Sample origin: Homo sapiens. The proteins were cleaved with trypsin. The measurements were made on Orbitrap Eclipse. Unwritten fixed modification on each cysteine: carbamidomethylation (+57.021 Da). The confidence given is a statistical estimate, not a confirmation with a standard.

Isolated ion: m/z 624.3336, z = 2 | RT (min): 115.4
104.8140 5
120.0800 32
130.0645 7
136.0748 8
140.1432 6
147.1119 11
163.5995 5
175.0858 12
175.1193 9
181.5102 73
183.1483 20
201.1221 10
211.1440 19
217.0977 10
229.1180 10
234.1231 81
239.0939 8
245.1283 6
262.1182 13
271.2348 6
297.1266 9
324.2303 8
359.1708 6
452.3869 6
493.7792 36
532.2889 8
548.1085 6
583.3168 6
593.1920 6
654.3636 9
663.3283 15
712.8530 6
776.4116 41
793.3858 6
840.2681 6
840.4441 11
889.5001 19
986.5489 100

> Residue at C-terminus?
Lysine, K.

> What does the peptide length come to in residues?
10 residues long.

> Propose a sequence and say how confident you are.
1) NFPLLMQAWK: 0.99

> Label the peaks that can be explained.
y8 986.55
a2 234.12
y6 776.41
y8^2 493.78
imm. F 120.08
PL-CO internal 183.15
y7 889.50
PL internal 211.14
y5 663.33
b2 262.12
y1 147.11
PLLMQA internal 654.36
PLL internal 324.23
y4 532.29
b3 359.17
FP internal 245.13

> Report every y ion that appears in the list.
y1, y4, y5, y6, y7 and y8.